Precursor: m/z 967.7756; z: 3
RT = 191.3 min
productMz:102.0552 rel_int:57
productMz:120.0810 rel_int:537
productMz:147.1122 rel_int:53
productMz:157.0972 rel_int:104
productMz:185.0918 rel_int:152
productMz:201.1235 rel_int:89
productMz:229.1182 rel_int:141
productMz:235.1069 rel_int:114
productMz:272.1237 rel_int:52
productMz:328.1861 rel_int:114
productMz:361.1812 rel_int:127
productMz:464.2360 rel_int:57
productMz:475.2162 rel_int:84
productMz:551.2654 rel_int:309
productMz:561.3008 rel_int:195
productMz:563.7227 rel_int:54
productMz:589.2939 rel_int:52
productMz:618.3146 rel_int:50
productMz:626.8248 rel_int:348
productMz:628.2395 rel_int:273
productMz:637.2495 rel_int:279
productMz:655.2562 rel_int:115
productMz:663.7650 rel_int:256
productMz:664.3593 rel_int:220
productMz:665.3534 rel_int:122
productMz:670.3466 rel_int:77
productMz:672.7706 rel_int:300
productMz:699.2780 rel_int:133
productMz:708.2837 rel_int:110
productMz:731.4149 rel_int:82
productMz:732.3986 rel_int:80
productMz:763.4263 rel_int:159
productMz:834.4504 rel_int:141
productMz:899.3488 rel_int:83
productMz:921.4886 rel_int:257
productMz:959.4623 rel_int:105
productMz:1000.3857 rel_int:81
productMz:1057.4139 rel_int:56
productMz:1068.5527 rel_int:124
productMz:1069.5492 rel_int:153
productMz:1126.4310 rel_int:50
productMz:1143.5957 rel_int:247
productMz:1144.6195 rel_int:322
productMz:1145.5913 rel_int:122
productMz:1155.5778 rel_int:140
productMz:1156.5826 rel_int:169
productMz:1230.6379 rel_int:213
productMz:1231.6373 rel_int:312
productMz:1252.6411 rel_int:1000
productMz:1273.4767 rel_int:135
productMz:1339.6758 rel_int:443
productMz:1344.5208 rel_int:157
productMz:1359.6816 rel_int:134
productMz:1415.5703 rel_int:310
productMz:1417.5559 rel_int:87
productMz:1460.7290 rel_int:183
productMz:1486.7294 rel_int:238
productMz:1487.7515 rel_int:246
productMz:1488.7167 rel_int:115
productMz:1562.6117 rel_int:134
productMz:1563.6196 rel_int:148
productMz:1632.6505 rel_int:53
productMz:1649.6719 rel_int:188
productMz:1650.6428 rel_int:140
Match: N(+0.98)GSETHTGNTGSEAAFSPSFSAVISTSEK (prob. 0.70); alternatively NGSETHTGN(+0.98)TGSEAAFSPSFSAVISTSEK (prob. 0.30)
Source protein: Inositol polyphosphate 1-phosphatase (INPP1, P49441)
Position in protein: 241-269
Ions assigned for the first candidate: 102.06: imm(E) | 120.08: imm(F) | 147.11: y1+ | 157.10: int. SP-CO | 185.09: int. SP | 201.12: int. IS | 235.11: int. FS | 272.12: int. EAA | 464.24: y4+ | 551.27: y5+ | 563.72: b12-H2O++ | 589.29: int. PSFSAV | 618.31: y12-NH3++ | 626.82: y12++ | 628.24: b13-H2O++ | 637.25: b13++ | 663.77: b14-H2O++ | 664.36: y6+ | 670.35: y13++ | 672.77: b14++ | 699.28: b15-H2O++ | 708.28: b15++ | 763.43: y7+ | 834.45: y8+ | 899.35: b9+ | 921.49: y9+ | 1000.39: b10+ | 1057.41: b11+ | 1068.55: y10+ | 1069.55: y10+ iso1 | 1126.43: b12-H2O+ | 1155.58: y11+ | 1156.58: y11+ iso1 | 1252.64: y12+ | 1273.48: b13+ | 1339.68: y13+ | 1344.52: b14+ | 1415.57: b15+ | 1486.73: y14+ | 1562.61: b16+ | 1563.62: b16+ iso1 | 1632.65: b17-NH3+ | 1649.67: b17+

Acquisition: Species sampled: Homo sapiens. Conditions of this sample: fraction: 05. Protein cleavage by trypsin. The data were collected using HCD fragmentation.